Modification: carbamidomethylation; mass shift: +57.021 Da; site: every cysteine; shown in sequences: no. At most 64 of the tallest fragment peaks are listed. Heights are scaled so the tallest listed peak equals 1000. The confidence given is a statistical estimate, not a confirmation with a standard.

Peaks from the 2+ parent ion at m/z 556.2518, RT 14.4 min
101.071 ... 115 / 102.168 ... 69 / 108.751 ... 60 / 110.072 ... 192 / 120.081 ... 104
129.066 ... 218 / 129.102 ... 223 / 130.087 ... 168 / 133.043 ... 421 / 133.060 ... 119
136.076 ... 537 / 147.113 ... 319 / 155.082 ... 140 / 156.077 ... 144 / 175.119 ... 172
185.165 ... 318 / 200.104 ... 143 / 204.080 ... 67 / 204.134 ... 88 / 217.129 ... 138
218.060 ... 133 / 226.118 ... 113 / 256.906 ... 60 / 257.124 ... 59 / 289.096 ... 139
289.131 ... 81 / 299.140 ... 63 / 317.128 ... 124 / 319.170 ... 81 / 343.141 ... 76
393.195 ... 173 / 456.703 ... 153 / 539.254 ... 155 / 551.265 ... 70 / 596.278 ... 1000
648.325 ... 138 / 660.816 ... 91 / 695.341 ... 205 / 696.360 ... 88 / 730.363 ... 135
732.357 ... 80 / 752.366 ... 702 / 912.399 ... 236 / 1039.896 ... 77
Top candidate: AGACGVGGYGSR (confidence 99%)
Elemental formula: C44H70N16O16S
Calculated monoisotopic mass: 1110.4876 Da
Mass error: +1.3 ppm
Protein's organism: Homo sapiens
Cleavage: one end was not made by the enzyme
Explained peaks: 175.119 y1, 319.170 y3, 539.254 y5, 596.278 y6, 695.341 y7, 752.366 y8, 912.399 y9, 456.703 y9^2, 129.066 b2, 200.104 b3, 101.071 a2, 218.060 int. CG, 289.096 int. GAC, 317.128 int. CGV, 133.043 imm(C(cam)), 136.076 imm(Y)

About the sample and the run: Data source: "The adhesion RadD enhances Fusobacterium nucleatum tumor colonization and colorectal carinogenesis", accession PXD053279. Taxon: Homo sapiens. The sample: strain: HCT116 (prey membrane proteins); material: streptavidin pull-down eluate; genotype: radD deletion F. nucleatum bait; treatment: bait: biotinylated F. nucleatum membrane proteins. The proteins had been digested by trypsin. Spectra from Q Exactive HF, fragmentation method HCD.